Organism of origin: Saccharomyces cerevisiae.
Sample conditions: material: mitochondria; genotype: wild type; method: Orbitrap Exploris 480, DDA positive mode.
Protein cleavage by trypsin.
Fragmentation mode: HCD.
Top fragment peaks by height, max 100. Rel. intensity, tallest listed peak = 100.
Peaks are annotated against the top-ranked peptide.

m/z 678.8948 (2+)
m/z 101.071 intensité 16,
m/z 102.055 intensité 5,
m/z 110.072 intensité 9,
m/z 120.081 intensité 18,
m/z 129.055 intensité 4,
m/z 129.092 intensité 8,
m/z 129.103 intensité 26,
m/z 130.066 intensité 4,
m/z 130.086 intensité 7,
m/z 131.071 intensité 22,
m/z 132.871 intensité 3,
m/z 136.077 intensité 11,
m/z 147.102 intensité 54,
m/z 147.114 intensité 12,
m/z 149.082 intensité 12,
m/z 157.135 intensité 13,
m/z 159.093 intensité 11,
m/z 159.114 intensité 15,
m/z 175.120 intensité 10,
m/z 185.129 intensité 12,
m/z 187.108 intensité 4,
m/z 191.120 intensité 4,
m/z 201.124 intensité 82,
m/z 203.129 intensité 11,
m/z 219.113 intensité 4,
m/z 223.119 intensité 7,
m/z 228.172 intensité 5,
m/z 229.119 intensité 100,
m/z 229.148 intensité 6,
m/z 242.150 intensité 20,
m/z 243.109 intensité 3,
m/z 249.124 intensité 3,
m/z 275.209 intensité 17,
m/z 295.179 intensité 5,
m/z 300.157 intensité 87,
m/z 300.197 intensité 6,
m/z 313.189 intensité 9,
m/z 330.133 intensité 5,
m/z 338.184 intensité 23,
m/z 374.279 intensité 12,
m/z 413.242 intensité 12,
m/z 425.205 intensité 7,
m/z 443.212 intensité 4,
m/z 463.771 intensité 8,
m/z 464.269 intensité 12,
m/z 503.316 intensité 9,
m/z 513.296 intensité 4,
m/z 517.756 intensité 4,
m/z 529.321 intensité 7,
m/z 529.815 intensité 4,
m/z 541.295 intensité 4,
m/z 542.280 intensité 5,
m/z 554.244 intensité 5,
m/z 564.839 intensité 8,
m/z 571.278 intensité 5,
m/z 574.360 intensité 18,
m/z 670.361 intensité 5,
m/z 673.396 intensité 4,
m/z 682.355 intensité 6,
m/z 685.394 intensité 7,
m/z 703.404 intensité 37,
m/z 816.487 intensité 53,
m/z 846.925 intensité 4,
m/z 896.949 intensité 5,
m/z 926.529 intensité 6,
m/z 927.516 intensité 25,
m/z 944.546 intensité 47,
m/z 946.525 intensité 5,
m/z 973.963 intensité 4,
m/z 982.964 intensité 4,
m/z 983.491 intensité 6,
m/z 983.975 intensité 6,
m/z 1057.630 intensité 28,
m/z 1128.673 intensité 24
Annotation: 147.11 y1 +K | 275.21 y2 +K | 374.28 y3 +V | 503.32 y4 +E | 574.36 y5 +A | 703.40 y6 +E | 816.49 y7 +I | 944.55 y8 +Q | 1057.63 y9 +L | 529.32 y9^2 | 1128.67 y10 +A | 564.84 y10^2 | 229.12 b2 +DL | 300.16 b3 +A | 413.24 b4 +L | 541.30 b5 +Q | 129.10 y1-H2O | 130.09 y1-NH3 | 685.39 y6-H2O | 926.53 y8-H2O | 927.52 y8-NH3 | 463.77 y8-H2O^2 | 464.27 y8-NH3^2 | 201.12 a2 | 157.14 internal LA-CO | 185.13 internal LA | 228.17 internal VK | 242.15 internal LQ | 313.19 internal ALQ | 330.13 internal EAE | 101.07 Imm-Q | 102.06 Imm-E
Best hit: DLALQIEAEVKK (99%)
Error: +6.6 ppm; Backbone bonds with an ion: 10 of 11; Protein match: ATP-dependent RNA helicase MSS116, mitochondrial (MSS116, P15424); Location: 191-202; Neutral mass: 1355.775 Da; Stretches of unproven order: D1-L2